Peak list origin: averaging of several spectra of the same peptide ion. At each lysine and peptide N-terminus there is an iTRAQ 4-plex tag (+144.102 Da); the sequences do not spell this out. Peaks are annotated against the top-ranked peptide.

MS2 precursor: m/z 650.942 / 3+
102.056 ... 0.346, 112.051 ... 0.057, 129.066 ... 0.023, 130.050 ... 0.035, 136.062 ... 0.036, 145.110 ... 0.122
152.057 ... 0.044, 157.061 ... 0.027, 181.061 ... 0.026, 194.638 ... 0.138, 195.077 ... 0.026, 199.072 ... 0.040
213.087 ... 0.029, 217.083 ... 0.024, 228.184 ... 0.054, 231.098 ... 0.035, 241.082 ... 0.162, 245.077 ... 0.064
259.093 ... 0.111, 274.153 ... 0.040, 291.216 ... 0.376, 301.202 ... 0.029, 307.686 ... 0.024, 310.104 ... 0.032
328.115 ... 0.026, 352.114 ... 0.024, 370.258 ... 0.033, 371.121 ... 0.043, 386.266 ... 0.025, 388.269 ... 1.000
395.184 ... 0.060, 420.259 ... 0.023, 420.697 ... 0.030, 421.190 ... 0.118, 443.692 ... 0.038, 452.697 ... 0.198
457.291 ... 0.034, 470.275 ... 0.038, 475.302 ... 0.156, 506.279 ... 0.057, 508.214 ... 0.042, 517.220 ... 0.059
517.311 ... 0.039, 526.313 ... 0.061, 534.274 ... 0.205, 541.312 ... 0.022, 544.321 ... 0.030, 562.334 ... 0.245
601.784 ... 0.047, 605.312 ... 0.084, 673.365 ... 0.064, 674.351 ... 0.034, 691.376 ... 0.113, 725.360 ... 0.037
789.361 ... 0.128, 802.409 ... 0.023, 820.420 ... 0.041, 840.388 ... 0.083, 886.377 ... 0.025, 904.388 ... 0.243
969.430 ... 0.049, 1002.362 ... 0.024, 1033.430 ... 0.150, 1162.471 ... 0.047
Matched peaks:
| m/z | ion |
|---|---|
| 291.216 | y_1 +K |
| 388.269 | y_2 +P |
| 194.638 | y_2^2 |
| 475.302 | y_3 +S |
| 562.334 | y_4 +S |
| 691.376 | y_5 +E |
| 820.420 | y_6 +E |
| 274.153 | b_1 +E |
| 421.190 | b_2 +M[Oxidation] |
| 534.274 | b_3 +L |
| 605.312 | b_4 +A |
| 1002.362 | b_7 +S[Phospho]DD |
| 370.258 | y_2-18 |
| 457.291 | y_3-18 |
| 544.321 | y_4-18 |
| 673.365 | y_5-18 |
| 802.409 | y_6-18 |
| 470.275 | b_3-64 |
| 541.312 | b_4-64 |
| 789.361 | b_6-98 |
| 904.388 | b_7-98 |
| 1033.430 | b_8-98 |
| 1162.471 | b_9-98 |
| 506.279 | a_3 |
| 199.072 | internal-ES-18 |
| 217.083 | internal-ES |
| 231.098 | internal-EE-28 |
| 241.082 | internal-EE-18 |
| 245.077 | internal-DE |
| 259.093 | internal-EE |
| 102.056 | imm. E |
| 145.110 | intact tag |
Peptide call: EM[Oxidation]LAS[Phospho]DDEEESSPK, probability 99%
Monoisotopic mass: 1949.8057 Da | Matched intensity: 76% | Bonds covered: 11 of 13 | Protein's organism: Mus musculus

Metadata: Organism(s): Mus musculus. Peptides were fragmented with HCD.